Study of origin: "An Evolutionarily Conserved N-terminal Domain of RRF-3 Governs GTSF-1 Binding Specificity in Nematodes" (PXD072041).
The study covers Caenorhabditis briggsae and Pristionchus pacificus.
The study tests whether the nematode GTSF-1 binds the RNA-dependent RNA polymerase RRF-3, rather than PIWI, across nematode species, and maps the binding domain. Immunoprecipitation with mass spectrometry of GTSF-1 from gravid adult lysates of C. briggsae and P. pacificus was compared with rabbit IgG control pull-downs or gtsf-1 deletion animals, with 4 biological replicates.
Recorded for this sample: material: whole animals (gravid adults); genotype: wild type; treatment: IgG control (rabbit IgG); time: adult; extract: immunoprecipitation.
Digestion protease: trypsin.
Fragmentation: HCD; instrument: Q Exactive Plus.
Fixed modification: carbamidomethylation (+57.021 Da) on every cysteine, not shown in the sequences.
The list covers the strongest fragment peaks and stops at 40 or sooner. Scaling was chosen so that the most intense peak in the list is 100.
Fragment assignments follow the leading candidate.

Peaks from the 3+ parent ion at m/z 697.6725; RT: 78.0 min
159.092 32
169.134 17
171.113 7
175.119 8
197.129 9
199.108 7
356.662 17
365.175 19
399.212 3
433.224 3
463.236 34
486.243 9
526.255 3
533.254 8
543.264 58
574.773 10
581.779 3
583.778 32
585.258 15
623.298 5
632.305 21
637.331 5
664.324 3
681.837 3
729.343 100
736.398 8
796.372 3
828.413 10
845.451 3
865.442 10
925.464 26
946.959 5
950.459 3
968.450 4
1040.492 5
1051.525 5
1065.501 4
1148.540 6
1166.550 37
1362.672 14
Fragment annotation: 159.092 immonium W, 169.134 internal PV-CO, 171.113 a2, 175.119 y1, 197.129 internal PV, 199.108 b2, 356.662 y6-NH3²⁺, 365.175 y6²⁺, 399.212 y3, 433.224 b8²⁺, 463.236 y8²⁺, 486.243 y4, 543.264 y5, 574.773 b10-H2O²⁺, 583.778 b10²⁺, 623.298 b11-H2O²⁺, 632.305 b11²⁺, 637.331 b6, 681.837 b12²⁺, 729.343 y6, 736.398 b7, 796.372 y13²⁺, 828.413 y7, 865.442 b8, 925.464 y8, 946.959 y16²⁺, 1040.492 y9, 1051.525 b9, 1148.540 b10-H2O, 1166.550 b10, 1362.672 b12
Hits:
  TPTSLHVEWDPVWGSSHR: 0.98
PTMs: none | Elemental formula: C94H135N27O28 | Error: -0.6 ppm | Intensity explained: 92% | Residues the ladder does not order: T1-P2, T3-L5, S16-H17